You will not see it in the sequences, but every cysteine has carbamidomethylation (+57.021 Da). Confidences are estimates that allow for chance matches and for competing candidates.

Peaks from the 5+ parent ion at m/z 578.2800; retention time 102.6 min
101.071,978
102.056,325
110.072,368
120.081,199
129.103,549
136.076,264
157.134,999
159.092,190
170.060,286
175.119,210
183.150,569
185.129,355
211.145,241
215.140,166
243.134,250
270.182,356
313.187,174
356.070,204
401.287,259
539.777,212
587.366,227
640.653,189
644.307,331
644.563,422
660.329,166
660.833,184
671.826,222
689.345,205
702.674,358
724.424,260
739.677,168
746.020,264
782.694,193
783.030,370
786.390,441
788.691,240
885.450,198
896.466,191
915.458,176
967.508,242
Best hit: ALQPLEEGEDEEKVSHQ(+0.98)AGDHWLIR
Certainty: tentative, 45%
Competing matches: ALQPLEEGEDEEKVSHQAGDHWLIR selected as M+1, tentative, 40%
Source protein: Major vault protein (MVP, Q14764)
Residues: 336-360
Assigned peaks for the first candidate:
101.071,978 <immonium Q>
102.056,325 <immonium E>
110.072,368 <immonium H>
120.081,199 <n/a>
129.103,549 <n/a>
136.076,264 <n/a>
157.134,999 <a2>
159.092,190 <immonium W>
170.060,286 <n/a>
175.119,210 <y1>
183.150,569 <n/a>
185.129,355 <b2>
211.145,241 <n/a>
215.140,166 <n/a>
243.134,250 <n/a>
270.182,356 <n/a>
313.187,174 <b3>
356.070,204 <n/a>
401.287,259 <y3>
539.777,212 <y9-H2O++>
587.366,227 <y4>
640.653,189 <n/a>
644.307,331 <n/a>
644.563,422 <n/a>
660.329,166 <n/a>
660.833,184 <y11++>
671.826,222 <n/a>
689.345,205 <n/a>
702.674,358 <n/a>
724.424,260 <y5>
739.677,168 <n/a>
746.020,264 <y19+++>
782.694,193 <n/a>
783.030,370 <n/a>
786.390,441 <n/a>
788.691,240 <n/a>
885.450,198 <n/a>
896.466,191 <y7>
915.458,176 <n/a>
967.508,242 <y8>

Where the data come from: Organism of origin: Homo sapiens. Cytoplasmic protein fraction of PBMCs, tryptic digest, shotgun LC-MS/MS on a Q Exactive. The protease used was trypsin. How were the ions fragmented? By HCD.